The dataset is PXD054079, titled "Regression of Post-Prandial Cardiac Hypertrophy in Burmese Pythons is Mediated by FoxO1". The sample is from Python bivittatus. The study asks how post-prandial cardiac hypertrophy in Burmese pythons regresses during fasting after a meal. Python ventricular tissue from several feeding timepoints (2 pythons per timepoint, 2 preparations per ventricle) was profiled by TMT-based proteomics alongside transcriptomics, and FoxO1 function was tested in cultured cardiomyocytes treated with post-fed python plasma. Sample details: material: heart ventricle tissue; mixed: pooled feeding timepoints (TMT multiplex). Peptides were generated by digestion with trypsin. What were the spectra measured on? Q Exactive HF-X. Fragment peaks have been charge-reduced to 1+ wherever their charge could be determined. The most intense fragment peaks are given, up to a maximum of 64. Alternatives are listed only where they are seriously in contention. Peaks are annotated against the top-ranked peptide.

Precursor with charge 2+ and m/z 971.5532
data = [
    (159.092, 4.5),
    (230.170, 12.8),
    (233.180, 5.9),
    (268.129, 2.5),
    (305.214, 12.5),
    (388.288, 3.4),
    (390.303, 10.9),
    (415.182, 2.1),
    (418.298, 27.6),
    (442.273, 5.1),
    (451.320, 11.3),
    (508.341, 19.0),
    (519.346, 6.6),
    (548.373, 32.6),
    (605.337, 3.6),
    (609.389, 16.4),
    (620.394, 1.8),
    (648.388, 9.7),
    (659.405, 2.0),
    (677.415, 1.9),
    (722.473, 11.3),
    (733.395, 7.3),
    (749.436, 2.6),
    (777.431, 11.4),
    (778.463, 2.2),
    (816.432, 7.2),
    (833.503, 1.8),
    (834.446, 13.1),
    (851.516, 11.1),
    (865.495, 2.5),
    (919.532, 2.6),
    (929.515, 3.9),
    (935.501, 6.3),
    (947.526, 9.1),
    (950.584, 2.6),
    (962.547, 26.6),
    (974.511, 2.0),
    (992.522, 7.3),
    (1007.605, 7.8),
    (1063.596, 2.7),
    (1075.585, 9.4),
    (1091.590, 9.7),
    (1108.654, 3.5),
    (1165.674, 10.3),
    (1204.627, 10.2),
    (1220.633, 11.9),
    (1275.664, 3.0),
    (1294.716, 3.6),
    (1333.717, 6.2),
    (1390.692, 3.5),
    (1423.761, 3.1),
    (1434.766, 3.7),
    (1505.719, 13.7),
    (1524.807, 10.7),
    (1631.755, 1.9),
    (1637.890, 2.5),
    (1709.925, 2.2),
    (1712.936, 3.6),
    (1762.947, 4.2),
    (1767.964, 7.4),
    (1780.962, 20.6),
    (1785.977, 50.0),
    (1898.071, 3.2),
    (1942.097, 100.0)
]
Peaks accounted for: {"y1": 451.320, "y2": 508.341, "y3": 609.389, "y4": 722.473, "y5": 851.516, "y6": 950.584, "y7": 1007.605, "y8": 1108.654, "y9": 1165.674, "y10": 1294.716, "y11": 1423.761, "y12": 1524.807, "b1": 418.298, "b2": 519.346, "b3": 648.388, "b4": 777.431, "b5": 834.446, "b6": 935.501, "b7": 992.522, "b8": 1091.590, "b9": 1220.633, "b10": 1333.717, "b11": 1434.766, "y5-18": 833.503, "b7-18": 974.511, "a1": 390.303, "a3": 620.394, "a4": 749.436, "a8": 1063.596, "precursor-18(2+)": 962.547, "precursor": 1942.097, "cleaved tag": 305.214}
Top candidate: [+304.2071]-ITEEGTGVELTGK[+304.2071]
Est. probability: 0.99
Molecular formula: C72[13C]14H146N16[15N]4O29
Mass error: +0.1 ppm
Bond coverage: 12 of 12
From protein: Alpha-2-macroglobulin-like (LOC103049361, A0A9F5IN91)
Residues: 330-342
Measured neutral mass: 1941.092 Da
Residues the ladder does not order: none